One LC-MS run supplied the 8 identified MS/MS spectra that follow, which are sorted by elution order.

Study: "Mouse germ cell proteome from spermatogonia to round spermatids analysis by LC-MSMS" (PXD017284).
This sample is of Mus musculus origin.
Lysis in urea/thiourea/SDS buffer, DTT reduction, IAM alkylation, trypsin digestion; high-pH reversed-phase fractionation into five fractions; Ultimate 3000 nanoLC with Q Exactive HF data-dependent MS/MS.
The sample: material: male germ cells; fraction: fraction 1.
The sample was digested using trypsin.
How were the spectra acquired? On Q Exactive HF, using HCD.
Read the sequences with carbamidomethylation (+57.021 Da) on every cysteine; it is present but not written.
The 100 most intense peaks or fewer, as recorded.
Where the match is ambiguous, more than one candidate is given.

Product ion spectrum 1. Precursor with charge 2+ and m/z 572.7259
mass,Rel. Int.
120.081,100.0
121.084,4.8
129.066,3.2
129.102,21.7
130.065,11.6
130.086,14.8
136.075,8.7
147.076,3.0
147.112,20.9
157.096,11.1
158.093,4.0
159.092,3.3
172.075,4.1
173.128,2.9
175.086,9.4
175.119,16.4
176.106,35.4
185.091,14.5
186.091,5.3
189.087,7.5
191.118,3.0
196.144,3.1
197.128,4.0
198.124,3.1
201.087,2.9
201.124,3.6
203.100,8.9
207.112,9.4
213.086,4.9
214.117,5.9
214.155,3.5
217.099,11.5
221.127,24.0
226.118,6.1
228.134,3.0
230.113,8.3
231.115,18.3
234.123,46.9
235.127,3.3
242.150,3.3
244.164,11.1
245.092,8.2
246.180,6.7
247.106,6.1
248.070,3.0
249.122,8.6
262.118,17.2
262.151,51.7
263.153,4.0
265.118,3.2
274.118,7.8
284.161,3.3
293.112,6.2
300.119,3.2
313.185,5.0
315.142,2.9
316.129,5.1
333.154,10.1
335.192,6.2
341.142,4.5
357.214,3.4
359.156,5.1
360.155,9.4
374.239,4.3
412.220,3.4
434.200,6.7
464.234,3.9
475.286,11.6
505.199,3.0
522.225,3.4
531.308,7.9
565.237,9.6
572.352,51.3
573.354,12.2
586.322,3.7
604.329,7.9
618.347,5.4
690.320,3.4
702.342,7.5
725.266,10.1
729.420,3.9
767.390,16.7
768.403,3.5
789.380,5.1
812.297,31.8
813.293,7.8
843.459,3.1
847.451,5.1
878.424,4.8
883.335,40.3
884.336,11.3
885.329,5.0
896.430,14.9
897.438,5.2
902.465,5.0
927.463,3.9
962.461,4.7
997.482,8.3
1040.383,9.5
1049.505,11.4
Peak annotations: y1 (175.119); y2 (262.151); y4 (434.200); y5 (565.237); y6 (725.266); y7 (812.297); y8 (883.335); b2 (262.118); b3 (333.154); y1-NH3 (158.093); y3-NH3 (360.155); y5-H2O++ (274.118); b2-NH3 (245.092); b3-H2O (315.142); b3-NH3 (316.129); a2 (234.123); imm(F) (120.081); imm(F) M+1 (121.084); a2 M+1 (235.127); y2 M+1 (263.153); y7 M+1 (813.293); y8 M+1 (884.336)
Ranking:
#1 NFASCMGDSR 99%
Source protein: Influenza virus NS1A-binding protein homolog (Ivns1abp, Q920Q8) | Order not fixed by the main ion series: N1-F2, G7-D8

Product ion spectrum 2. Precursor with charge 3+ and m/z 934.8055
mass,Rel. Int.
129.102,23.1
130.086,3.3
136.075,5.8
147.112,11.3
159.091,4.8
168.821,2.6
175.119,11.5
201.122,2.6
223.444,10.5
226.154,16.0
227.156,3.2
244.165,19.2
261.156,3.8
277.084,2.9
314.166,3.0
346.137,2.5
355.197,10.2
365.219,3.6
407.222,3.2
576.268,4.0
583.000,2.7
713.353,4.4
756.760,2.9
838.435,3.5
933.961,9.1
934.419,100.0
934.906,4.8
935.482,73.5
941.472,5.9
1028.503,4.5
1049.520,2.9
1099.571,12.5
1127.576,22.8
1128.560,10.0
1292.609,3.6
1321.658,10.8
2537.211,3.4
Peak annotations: y1 (147.112); y2 (244.165); y3 (407.222); y12 (1321.658); y15++ (838.435); b6 (713.353); b8 (941.472); b9 (1028.503); b10 (1127.576); y1-H2O (129.102); y1-NH3 (130.086); y2-H2O (226.154); a10 (1099.571); internal TV (201.122); internal PKE (355.197); imm(Y) (136.075); y2-H2O M+1 (227.156)
Ranking:
#1 RLQDAELDSVPKEPSSTVNTEVYPK 90%
Source protein: Synaptosomal-associated protein 29 (Snap29, Q9ERB0) | Order not fixed by the main ion series: R1-E6, L7-D8, P11-E13, P14-V22

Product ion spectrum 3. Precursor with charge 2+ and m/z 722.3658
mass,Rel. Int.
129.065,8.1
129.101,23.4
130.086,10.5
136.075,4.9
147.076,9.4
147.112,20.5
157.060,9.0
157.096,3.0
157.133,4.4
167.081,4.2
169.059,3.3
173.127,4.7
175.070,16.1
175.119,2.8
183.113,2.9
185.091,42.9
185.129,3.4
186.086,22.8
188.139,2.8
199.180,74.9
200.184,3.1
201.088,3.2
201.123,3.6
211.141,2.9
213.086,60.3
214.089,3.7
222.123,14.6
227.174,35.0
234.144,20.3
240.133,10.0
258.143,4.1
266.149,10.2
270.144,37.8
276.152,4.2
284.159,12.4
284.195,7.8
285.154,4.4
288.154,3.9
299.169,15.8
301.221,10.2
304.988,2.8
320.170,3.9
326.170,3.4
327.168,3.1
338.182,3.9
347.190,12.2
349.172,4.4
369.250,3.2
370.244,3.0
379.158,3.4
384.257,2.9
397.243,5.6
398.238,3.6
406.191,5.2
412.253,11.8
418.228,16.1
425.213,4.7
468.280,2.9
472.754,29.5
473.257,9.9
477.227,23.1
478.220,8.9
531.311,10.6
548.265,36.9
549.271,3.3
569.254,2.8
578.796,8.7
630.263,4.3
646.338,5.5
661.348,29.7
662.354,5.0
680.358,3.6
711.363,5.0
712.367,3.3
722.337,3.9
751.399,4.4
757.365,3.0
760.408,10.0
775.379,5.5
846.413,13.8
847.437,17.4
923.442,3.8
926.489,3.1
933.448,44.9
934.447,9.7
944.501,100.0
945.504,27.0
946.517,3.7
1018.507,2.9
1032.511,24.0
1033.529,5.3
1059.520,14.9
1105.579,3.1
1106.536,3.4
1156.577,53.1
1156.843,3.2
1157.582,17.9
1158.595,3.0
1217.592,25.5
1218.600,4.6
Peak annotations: y1 (147.112); y2 (234.144); y3 (349.172); y4 (406.191); y5 (477.227); y6 (548.265); y7 (661.348); y10 (944.501); y10++ (472.754); y11 (1059.520); y12 (1156.577); y12++ (578.796); b2 (175.070); b3 (288.154); y1-H2O (129.101); y1-NH3 (130.086); y10-H2O (926.489); b2-H2O (157.060); b3-H2O (270.144); a2 (147.076); internal PSV-H2O (266.149); internal PSV (284.159); internal LPD (326.170); internal PSVL (397.243); internal PSVLA (468.280); y10++ M+1 (473.257); y6 M+1 (549.271); y7 M+1 (662.354); y10 M+1 (945.504); y12 M+1 (1157.582); y12 M+2 (1158.595)
Ranking:
#1 SSLPDPSVLAAGDSK 99%
Source protein: Piwi-like protein 2 (Piwil2, Q8CDG1) | Order not fixed by the main ion series: P6-V8
Likely interfering peptide: LLGQVSAEDLAAEK (2+), giving b2 (227.174); y2 (276.152); b3 (284.195); y3 (347.190); b4 (412.253); y4 (418.228); y5 (531.311); y6 (646.338); y7 (775.379); y8 (846.413); y9 (933.448); y10 (1032.511); y12 (1217.592)

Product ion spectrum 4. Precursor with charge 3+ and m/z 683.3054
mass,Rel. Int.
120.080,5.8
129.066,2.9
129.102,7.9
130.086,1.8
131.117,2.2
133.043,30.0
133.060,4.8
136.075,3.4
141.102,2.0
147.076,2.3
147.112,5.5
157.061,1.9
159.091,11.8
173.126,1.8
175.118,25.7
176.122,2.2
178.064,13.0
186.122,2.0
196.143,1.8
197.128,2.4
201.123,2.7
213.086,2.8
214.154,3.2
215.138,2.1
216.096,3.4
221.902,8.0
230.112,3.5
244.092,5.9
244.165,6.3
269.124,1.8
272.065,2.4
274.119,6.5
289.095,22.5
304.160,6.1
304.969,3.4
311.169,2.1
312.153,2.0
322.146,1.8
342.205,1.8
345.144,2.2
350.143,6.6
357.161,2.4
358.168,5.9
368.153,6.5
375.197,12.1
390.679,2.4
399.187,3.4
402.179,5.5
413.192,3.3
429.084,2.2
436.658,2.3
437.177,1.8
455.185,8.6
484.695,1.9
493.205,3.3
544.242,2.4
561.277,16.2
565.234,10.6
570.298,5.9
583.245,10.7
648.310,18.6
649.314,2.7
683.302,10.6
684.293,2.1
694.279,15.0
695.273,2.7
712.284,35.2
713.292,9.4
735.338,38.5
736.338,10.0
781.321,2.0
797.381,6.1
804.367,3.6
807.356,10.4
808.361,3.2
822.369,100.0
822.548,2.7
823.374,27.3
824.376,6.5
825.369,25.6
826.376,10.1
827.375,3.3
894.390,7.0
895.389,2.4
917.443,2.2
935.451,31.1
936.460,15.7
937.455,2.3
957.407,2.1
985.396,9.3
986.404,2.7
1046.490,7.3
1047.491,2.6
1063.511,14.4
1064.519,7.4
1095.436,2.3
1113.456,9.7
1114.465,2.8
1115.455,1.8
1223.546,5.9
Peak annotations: y1 (175.118); y2 (304.160); y3 (375.197); y4 (561.277); y5 (648.310); y6 (735.338); y7 (822.369); y8 (935.451); y9 (1063.511); y10 (1223.546); b3 (368.153); b4 (455.185); b5 (583.245); b6 (712.284); b7 (825.369); b7++ (413.192); b8 (985.396); b8++ (493.205); b9 (1113.456); y3-NH3 (358.168); y4-NH3 (544.242); y7-H2O (804.367); y8-H2O (917.443); y9-NH3 (1046.490); b2-H2O (213.086); b3-H2O (350.143); b4-H2O (437.177); b5-H2O (565.234); b6-H2O (694.279); b7-H2O (807.356); b8-NH3++ (484.695); b9-H2O (1095.436); a6 (684.293); a8 (957.407); parent+++ (683.302); internal LS-CO (173.126); internal LS (201.123); internal SQ (216.096); internal LC (274.119); internal CQ (289.095); internal LCQ (402.179); imm(C(cam)) (133.043); imm(W) (159.091); y1 M+1 (176.122); y5 M+1 (649.314); b6 M+1 (713.292); y6 M+1 (736.338); b7-H2O M+1 (808.361); y7 M+1 (823.374); y7 M+2 (824.376); b7 M+1 (826.376); b7 M+2 (827.375); y8 M+1 (936.460); y8 M+2 (937.455); b8 M+1 (986.404); y9-NH3 M+1 (1047.491); y9 M+1 (1064.519); b9 M+1 (1114.465)
Ranking:
#1 ETHSQELCQLSSSWAER 99%
Source protein: Kinesin-like protein KIF11 (Kif11, Q6P9P6) | Order not fixed by the main ion series: E1-H3

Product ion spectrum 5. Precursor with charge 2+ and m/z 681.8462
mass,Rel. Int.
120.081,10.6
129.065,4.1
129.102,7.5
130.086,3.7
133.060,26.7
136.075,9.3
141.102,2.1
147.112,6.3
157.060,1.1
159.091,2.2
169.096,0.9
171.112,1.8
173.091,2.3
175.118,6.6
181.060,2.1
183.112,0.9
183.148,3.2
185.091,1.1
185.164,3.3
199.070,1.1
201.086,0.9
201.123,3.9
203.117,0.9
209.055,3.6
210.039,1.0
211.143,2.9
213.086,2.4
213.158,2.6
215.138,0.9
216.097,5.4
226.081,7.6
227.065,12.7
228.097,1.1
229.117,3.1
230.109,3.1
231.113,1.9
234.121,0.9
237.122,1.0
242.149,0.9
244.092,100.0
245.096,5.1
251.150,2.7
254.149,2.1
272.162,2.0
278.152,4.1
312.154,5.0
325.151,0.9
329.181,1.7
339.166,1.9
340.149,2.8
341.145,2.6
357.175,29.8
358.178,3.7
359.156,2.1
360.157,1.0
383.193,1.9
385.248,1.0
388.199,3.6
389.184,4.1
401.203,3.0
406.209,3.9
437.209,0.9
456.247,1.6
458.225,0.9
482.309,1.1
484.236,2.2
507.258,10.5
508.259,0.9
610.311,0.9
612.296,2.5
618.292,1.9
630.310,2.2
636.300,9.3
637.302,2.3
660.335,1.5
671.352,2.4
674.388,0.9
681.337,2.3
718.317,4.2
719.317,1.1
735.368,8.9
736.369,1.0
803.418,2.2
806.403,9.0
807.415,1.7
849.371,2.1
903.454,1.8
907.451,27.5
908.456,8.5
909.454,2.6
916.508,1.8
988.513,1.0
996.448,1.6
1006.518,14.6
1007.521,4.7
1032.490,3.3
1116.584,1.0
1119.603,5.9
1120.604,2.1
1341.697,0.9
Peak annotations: y1 (147.112); y2 (278.152); y3 (406.209); y4 (507.258); y5 (636.300); y6 (735.368); y7 (806.403); y8 (907.451); y9 (1006.518); y10 (1119.603); b2 (244.092); b3 (357.175); b4 (456.247); y1-H2O (129.102); y1-NH3 (130.086); y3-H2O (388.199); y3-NH3 (389.184); y5-H2O (618.292); y9-H2O (988.513); b2-H2O (226.081); b2-NH3 (227.065); b3-H2O (339.166); b3-NH3 (340.149); b6-H2O (610.311); a2 (216.097); a3 (329.181); internal AV (171.112); internal TA (173.091); internal VT-H2O (183.112); internal LV-CO (185.164); internal VT (201.123); internal LV (213.158); internal VE (229.117); internal QL (242.149); internal ETQ-H2O (341.145); internal ETQ (359.156); internal TAVE (401.203); internal VETQ (458.225); b2 M+1 (245.096); b3 M+1 (358.178); internal ETQ M+1 (360.157); y4 M+1 (508.259); y5 M+1 (637.302); y6 M+1 (736.369); y8 M+1 (908.456); y8 M+2 (909.454); y9 M+1 (1007.521); y10 M+1 (1120.604)
Ranking:
#1 DQLVTAVETQMK 99%
Source protein: Kinesin-like protein KIF20B (Kif20b, Q80WE4) | Order not fixed by the main ion series: D1-Q2

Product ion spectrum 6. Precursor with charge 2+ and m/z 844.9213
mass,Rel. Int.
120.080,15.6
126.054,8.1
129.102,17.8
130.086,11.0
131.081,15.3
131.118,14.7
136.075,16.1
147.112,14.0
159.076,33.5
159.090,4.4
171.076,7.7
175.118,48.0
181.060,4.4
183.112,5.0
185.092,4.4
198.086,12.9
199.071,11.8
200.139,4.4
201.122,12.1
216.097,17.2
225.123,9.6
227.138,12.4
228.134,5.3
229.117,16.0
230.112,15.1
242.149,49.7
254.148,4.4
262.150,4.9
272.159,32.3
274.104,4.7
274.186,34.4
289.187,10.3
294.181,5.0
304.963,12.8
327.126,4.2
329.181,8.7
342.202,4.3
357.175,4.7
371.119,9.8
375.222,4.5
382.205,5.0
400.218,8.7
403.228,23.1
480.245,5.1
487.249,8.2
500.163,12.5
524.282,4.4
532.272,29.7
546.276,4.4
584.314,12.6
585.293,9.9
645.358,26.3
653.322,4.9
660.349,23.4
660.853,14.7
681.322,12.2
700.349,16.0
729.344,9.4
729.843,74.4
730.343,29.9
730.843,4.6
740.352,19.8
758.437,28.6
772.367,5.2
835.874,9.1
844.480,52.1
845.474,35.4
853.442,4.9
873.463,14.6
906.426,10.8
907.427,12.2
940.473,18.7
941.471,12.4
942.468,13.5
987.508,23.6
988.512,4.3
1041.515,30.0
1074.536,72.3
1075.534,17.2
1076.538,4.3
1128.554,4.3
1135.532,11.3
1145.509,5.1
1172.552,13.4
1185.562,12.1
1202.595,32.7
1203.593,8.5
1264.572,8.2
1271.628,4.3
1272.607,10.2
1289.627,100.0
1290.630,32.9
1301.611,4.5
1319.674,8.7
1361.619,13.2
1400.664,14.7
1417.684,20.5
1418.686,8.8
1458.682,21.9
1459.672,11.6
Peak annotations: y1 (175.118); y2 (274.186); y3 (403.228); y4 (532.272); y5 (645.358); y6 (758.437); y7 (873.463); y8 (987.508); y9 (1074.536); y10 (1202.595); y11 (1289.627); y12 (1417.684); b2 (159.076); b3 (272.159); b4 (400.218); b5 (487.249); y10-NH3 (1185.562); y11-H2O (1271.628); y11-NH3 (1272.607); y12-NH3 (1400.664); b3-H2O (254.148); b4-H2O (382.205); a2 (131.081); internal QS-H2O (198.086); internal DL-CO (201.122); internal QS (216.097); internal DL (229.117); internal LQ (242.149); internal LQS (329.181); internal DLL (342.202); y8 M+1 (988.512); y9 M+1 (1075.534); y9 M+2 (1076.538); y10 M+1 (1203.593); y11 M+1 (1290.630); y12 M+1 (1418.686)
Ranking:
#1 SALQSQSNDLLEEVR 99%
Source protein: A-kinase anchor protein 9 (Akap9, Q70FJ1) | Order not fixed by the main ion series: S1-A2

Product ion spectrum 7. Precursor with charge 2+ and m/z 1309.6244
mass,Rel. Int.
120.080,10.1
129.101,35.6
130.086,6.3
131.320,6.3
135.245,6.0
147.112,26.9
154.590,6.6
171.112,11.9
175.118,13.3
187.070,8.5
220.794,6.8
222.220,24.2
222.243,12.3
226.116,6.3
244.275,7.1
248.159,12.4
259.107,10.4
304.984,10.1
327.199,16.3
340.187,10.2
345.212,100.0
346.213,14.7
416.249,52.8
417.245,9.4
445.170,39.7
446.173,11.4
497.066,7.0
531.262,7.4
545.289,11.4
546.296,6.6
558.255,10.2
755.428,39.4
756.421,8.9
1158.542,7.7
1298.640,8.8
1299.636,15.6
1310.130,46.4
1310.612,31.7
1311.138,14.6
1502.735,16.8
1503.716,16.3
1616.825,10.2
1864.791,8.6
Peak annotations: y1 (147.112); y2 (248.159); y3 (345.212); y4 (416.249); y5 (545.289); y7 (755.428); y12 (1298.640); y14 (1502.735); b2 (259.107); b4 (445.170); b5 (558.255); y1-H2O (129.101); y1-NH3 (130.086); y3-H2O (327.199); internal GL (171.112); internal EG (187.070); internal EPL (340.187); imm(F) (120.080); y3 M+1 (346.213); b4 M+1 (446.173); y5 M+1 (546.296)
Ranking:
#1 [Gln->pyro-Glu]-QFEGLSDDKLGFGLEDEPLEAPTK 90%
Source protein: Erlin-2 (Erlin2, Q8BFZ9) | Order not fixed by the main ion series: Q1-F2, E3-G4, S6-L10, G11-F12, G13-E17, P18-L19

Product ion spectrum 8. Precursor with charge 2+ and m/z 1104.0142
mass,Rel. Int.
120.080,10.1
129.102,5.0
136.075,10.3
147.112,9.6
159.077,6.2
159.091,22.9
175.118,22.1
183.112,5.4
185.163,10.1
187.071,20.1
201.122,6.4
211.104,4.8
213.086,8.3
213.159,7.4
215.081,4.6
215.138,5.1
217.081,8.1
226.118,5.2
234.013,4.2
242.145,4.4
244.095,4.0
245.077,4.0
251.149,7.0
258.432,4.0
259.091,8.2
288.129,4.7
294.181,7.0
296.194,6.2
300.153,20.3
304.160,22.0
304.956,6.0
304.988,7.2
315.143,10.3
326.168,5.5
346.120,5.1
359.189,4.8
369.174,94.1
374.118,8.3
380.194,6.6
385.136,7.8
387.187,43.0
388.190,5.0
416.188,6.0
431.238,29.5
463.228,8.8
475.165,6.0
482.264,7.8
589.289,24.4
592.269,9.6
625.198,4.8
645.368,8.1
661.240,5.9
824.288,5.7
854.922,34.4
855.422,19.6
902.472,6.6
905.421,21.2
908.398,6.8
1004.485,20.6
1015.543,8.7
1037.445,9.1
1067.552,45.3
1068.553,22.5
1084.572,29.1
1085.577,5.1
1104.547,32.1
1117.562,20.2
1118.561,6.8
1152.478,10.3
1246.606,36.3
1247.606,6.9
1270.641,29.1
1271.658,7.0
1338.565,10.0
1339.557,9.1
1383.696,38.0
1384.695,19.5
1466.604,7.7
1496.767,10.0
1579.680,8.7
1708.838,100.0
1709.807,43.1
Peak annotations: y1 (175.118); y2 (304.160); y5 (589.289); y8 (908.398); y9 (1037.445); y10 (1152.478); y11 (1338.565); y12 (1466.604); y13 (1579.680); b2 (213.159); b3-H2O (296.194); b4-H2O (482.264); a2 (185.163); imm(F) (120.080); imm(W) (159.091); y11 M+1 (1339.557)
Ranking:
#1 VLTWQLQWDEFGDGVEER 99%
Source protein: FHF complex subunit HOOK-interacting protein 1B (Fhip1b, Q3U2I3) | Order not fixed by the main ion series: V1-L2, T3-Q5, F11-D13, G14-E16
Likely interfering peptide: ADLSIPDLHEIVTEELEER (2+), giving b2 (187.071); b3 (300.153); b4 (387.187); y7 (905.421); y8 (1004.485); y9 (1117.562); y10 (1246.606)